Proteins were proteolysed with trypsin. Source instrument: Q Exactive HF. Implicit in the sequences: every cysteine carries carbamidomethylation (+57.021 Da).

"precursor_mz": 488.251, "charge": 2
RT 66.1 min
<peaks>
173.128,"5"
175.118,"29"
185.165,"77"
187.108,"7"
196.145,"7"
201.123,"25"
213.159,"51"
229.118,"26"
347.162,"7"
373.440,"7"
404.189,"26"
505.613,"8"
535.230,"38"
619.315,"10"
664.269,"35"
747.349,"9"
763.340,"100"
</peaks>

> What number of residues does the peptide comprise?
Length: 9 residues.

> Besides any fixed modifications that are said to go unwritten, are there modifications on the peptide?
No.

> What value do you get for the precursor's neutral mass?
With 1.00728 as the proton mass, (m/z − 1.00728) × 2 = 974.487 Da.

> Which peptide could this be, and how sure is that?
1) VIVEMGGDR | very strong

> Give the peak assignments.
| m/z | ion |
|---|---|
| 175.118 | y(1) |
| 185.165 | a(2) |
| 201.123 | internal VE-CO |
| 213.159 | b(2) |
| 229.118 | internal VE |
| 347.162 | y(3) |
| 404.189 | y(4) |
| 535.230 | y(5) |
| 664.269 | y(6) |
| 763.340 | y(7) |

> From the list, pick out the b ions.
b2.

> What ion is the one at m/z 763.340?
m/z 763.340 = y(7); the last 7 residues (VEMGGDR), charge 1+.